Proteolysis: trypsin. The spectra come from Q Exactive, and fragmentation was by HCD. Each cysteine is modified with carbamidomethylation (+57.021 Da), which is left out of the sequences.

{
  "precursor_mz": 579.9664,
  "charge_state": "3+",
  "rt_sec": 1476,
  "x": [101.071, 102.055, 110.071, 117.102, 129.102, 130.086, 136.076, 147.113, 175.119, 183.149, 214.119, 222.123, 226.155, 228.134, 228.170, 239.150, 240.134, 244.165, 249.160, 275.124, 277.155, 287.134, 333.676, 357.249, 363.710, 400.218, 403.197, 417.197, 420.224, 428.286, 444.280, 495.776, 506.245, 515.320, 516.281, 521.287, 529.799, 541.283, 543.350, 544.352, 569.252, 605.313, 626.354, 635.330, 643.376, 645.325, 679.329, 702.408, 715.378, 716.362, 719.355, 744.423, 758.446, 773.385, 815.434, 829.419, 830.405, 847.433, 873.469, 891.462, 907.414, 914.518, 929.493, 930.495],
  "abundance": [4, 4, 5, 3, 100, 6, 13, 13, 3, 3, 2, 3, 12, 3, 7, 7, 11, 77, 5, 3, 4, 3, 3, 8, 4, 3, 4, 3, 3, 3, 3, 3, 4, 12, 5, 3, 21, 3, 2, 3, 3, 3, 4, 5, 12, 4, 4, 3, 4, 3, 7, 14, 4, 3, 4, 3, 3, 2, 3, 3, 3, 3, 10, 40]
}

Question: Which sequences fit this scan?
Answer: QKYLEANM(ox)TQSALPK
Assignment confidence: firm, 99%

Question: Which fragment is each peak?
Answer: 129.102 y1-H2O, 244.165 y2, 744.423 y7, 136.076 imm. Y, 147.113 y1, 515.320 y5, 226.155 y2-H2O, 643.376 y6, 240.134 b2-NH3, 357.249 y3, 239.150 b2-H2O, 130.086 y1-NH3, 249.160 y5-H2O²⁺, 516.281 b4-NH3, 102.055 imm. E, 101.071 a1, 626.354 y6-NH3, 403.197 b3-NH3, 277.155 internal YL, 363.710 y7-H2O²⁺, 645.325 b5-NH3, 715.378 b6-H2O, 830.405 b7-NH3, 716.362 b6-NH3, 428.286 y4, 891.462 y8, 829.419 b7-H2O, 420.224 b3, 287.134 internal QSA, 847.433 b7
Another precursor seems to contribute: VKGDVDVSLPK, charge 2, m/z 578.83; its peaks: 228.170 b2, 400.218 b4, 444.280 y4, 543.350 y5, 929.493 y9